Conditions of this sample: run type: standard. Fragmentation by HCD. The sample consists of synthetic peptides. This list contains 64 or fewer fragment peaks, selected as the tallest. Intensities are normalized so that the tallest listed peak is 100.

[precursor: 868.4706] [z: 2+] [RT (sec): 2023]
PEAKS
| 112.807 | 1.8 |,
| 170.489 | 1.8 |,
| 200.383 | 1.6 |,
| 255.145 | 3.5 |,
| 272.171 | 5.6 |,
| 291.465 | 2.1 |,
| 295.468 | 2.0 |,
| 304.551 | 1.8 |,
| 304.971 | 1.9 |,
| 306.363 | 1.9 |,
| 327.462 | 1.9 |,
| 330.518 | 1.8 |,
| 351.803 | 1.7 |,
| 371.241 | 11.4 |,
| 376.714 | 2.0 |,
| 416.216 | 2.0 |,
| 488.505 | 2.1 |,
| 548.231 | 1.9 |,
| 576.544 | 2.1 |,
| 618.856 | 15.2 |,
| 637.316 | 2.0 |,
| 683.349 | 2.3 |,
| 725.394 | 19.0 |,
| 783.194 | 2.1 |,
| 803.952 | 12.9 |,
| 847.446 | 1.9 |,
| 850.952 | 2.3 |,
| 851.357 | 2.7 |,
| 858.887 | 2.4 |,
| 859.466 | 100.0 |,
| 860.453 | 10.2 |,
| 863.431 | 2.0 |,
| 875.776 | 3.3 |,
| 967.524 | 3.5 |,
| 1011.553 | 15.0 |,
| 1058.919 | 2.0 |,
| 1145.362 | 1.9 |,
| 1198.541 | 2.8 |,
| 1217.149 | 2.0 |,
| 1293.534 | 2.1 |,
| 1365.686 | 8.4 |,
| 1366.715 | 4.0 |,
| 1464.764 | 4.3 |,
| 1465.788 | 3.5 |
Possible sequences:
#1 ELQEIRLEPQEVPR: fairly high, 90%
PTMs: none
Residues the ladder does not order: L2-E4, I5-R6, L7-E8, P9-E11, P13-R14
Fragment matches: y2-NH3+ 255.15, y2+ 272.17, y3+ 371.24, y10++ 618.86, b11++ 683.35, y6+ 725.39, y13++ 803.95, precursor-H2O++ 859.47, y8+ 967.52, b8+ 1011.55, b11+ 1365.69, b12+ 1464.76